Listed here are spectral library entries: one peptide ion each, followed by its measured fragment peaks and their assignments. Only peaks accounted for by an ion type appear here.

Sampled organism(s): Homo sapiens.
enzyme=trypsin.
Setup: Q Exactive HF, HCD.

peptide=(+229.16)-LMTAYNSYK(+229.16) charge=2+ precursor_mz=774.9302
136.076 6 imm Y
230.170 100 whole tag
315.259 18 a1
343.254 31 b1
376.276 22 y1
446.300 4 a2
474.295 18 b2
539.340 8 y2
547.348 5 a3
575.343 15 b3
618.386 4 a4
626.371 12 y3
646.380 19 b4
740.414 10 y4
781.448 4 a5
791.426 4 b5-H2O
809.442 8 b5
903.477 8 y5
923.486 9 b6
974.515 6 y6
1010.518 4 b7
1075.562 5 y7
1206.602 6 y8
Confidence in the match: 99%

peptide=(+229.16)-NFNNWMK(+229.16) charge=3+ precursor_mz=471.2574
120.081 29 imm F
159.092 100 imm W
230.170 64 whole tag
316.218 9 a1
344.213 45 b1
376.276 81 y1
463.287 16 a2
491.282 24 b2
507.317 61 y2
577.330 8 a3
605.325 31 b3
691.373 12 a4
693.396 5 y3
702.341 8 b4-NH3
719.367 29 b4
Confidence in the match: 98%

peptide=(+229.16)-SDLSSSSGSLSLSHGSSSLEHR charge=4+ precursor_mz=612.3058
110.072 94 imm H
145.061 8 internal SG
173.129 16 internal LS-CO
175.119 38 y1
195.088 9 internal HG
201.123 11 internal LS
225.098 18 internal SH
230.170 52 whole tag
312.178 33 y2
432.229 100 b2
505.244 15 y9 2+
545.314 59 b3
548.760 8 y10 2+
604.352 9 a4
614.336 30 b4-H2O
632.346 38 b4
648.817 20 y12 2+
701.367 24 b5-H2O
719.378 20 b5
728.370 11 y6
788.399 15 b6-H2O
815.400 16 y7
872.422 63 y8
1009.481 25 y9
1096.512 25 y10
Confidence in the match: 99%

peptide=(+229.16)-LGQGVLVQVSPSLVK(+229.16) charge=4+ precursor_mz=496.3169
157.097 10 internal GV
167.082 12 internal SP-H2O
185.092 14 internal SP
185.165 11 internal VL-CO
200.139 9 internal VQ-CO
213.160 8 internal VL
228.134 23 internal VQ
230.170 34 whole tag
315.259 8 a1
341.218 7 internal LVQ
343.254 14 b1
376.276 100 y1
400.276 15 b2
475.344 57 y2
500.340 8 a3
528.335 25 b3
557.362 6 a4
585.356 77 b4
588.429 13 y3
656.429 30 a5
675.460 12 y4
684.424 61 b5
772.513 18 y5
797.508 40 b6
859.545 8 y6
896.577 14 b7
1024.636 10 b8
Confidence in the match: 99%

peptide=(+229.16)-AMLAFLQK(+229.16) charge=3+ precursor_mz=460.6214
120.081 100 imm F
230.170 92 whole tag
244.158 6 y2-NH3 2+
273.212 6 a1
301.207 26 b1
376.276 43 y1
404.253 8 a2
432.248 49 b2
486.324 5 y2-H2O
487.308 21 y2-NH3
504.334 39 y2
517.337 13 a3
545.332 68 b3
588.375 7 a4
616.369 72 b4
617.417 10 y3
735.443 8 a5
763.437 12 b5
Confidence in the match: 99%